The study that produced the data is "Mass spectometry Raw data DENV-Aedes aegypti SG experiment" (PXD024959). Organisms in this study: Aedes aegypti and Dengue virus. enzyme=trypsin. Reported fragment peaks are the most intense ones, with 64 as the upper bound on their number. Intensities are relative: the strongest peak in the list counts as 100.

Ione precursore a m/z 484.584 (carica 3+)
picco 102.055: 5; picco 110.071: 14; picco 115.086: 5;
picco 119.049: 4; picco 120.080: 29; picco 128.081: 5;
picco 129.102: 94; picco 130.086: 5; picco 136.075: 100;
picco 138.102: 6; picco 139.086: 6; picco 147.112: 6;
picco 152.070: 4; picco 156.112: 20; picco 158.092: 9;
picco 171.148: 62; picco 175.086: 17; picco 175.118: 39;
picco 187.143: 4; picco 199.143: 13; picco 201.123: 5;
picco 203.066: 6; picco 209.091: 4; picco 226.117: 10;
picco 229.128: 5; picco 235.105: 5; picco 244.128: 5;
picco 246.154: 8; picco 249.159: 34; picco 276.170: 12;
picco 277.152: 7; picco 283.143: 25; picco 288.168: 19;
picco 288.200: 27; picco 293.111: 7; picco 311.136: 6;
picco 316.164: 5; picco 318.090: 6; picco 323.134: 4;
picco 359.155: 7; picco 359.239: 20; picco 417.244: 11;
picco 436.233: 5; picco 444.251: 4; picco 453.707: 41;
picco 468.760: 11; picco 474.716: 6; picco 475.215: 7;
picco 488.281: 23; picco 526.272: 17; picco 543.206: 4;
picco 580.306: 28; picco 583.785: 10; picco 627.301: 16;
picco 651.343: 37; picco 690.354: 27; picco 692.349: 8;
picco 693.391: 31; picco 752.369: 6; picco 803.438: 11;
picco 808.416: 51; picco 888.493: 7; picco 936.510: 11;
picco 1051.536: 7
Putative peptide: VVSN(deam)DKDLYELR 0.99
Mods: deamidation on N4
Monoisotopic mass: 1450.7304 Da
Share of listed intensity explained: 49%
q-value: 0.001
Protein match: Large ribosomal subunit protein eL22 (AaeL_AAEL007771, J9EA50)
Residues: 125-136
Order not shown by the fragments: none
Fragment ions: 175.118 [y1+], 288.200 [y2+], 417.244 [y3+], 580.306 [y4+], 693.391 [y5+], 808.416 [y6+], 936.510 [y7+], 468.760 [y7++], 1051.536 [y8+], 526.272 [y8++], 583.785 [y9++], 627.301 [y10++], 199.143 [b2+], 158.092 [y1-NH3+], 171.148 [a2+], 203.066 [SN(deam) internal], 244.128 [DK internal], 249.159 [LY-CO internal], 277.152 [LY internal], 293.111 [YE internal], 318.090 [SN(deam)D internal], 359.155 [N(deam)DK internal], 102.055 [immonium E], 136.075 [immonium Y]